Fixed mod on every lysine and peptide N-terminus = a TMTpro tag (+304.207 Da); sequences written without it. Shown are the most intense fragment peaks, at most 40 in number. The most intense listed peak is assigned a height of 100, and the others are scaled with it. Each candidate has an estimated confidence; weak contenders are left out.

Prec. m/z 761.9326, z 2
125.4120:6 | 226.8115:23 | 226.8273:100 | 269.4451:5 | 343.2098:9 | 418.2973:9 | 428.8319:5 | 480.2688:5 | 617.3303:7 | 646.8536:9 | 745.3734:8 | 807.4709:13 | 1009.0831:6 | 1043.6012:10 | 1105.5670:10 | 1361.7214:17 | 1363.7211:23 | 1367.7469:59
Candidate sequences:
#1 LGFNAVHHPAR (confidence 0.99)
Chemical formula: C63[13C]7H108N20[15N]2O16
Mass error: +1.1 ppm
Backbone bonds with an ion: 5 of 10
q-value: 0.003
Observed mass: 1521.851 Da
Residues the ladder does not order: G2-A5, P9-R11
Assigned peaks:
y3 343.2098
y4 480.2688
y5 617.3303
y10 1105.5670
b1 418.2973
b5 807.4709
b7 1043.6012

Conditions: Proteins were cut into peptides with trypsin. Spectra from Orbitrap Fusion Lumos.